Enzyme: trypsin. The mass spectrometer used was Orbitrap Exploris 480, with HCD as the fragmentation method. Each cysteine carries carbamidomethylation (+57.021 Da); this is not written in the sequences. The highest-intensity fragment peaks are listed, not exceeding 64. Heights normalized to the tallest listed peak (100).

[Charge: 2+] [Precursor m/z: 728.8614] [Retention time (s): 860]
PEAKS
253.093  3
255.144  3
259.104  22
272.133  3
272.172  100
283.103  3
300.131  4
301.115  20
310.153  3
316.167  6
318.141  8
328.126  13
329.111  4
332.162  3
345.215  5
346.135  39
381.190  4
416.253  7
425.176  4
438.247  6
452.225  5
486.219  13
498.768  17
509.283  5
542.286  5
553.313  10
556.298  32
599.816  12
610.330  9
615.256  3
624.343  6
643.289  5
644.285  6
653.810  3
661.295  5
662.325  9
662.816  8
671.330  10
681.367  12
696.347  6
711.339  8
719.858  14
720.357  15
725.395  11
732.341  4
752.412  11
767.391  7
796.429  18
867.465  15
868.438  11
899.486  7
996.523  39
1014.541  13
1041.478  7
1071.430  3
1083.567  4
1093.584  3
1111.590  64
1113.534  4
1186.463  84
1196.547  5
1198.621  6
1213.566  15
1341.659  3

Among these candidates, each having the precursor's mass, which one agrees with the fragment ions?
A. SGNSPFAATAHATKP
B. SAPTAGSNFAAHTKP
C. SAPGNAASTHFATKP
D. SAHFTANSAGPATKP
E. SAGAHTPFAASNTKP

SGNSPFAATAHATKP (A). The counts of b and y ions that match are 20 for A, 6 for B, 6 for C, 7 for D and 4 for E.

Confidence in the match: 99%
Peak annotations:
m/z 259.10: b3
m/z 310.15: TAH internal
m/z 316.17: PFA internal
m/z 318.14: a4
m/z 328.13: b4-H2O
m/z 329.11: b4-NH3
m/z 332.16: SPF internal
m/z 345.22: y3
m/z 346.14: b4
m/z 381.19: ATAH internal
m/z 416.25: y4
m/z 425.18: b5-H2O
m/z 438.25: HATK internal
m/z 498.77: y10-H2O²⁺
m/z 553.31: y5
m/z 556.30: y11²⁺
m/z 599.82: y12²⁺
m/z 624.34: y6
m/z 643.29: b7-H2O
m/z 661.30: b7
m/z 662.33: b14-H2O²⁺
m/z 662.82: b14-NH3²⁺
m/z 671.33: b14²⁺
m/z 719.86: parent-H2O²⁺
m/z 720.36: parent-NH3²⁺
m/z 725.40: y7
m/z 732.34: b8
m/z 796.43: y8
m/z 867.47: y9
m/z 996.52: y10-H2O
m/z 1014.54: y10
m/z 1041.48: b11
m/z 1093.58: y11-H2O
m/z 1111.59: y11
m/z 1196.55: b13-NH3
m/z 1198.62: y12
m/z 1213.57: b13
m/z 1341.66: b14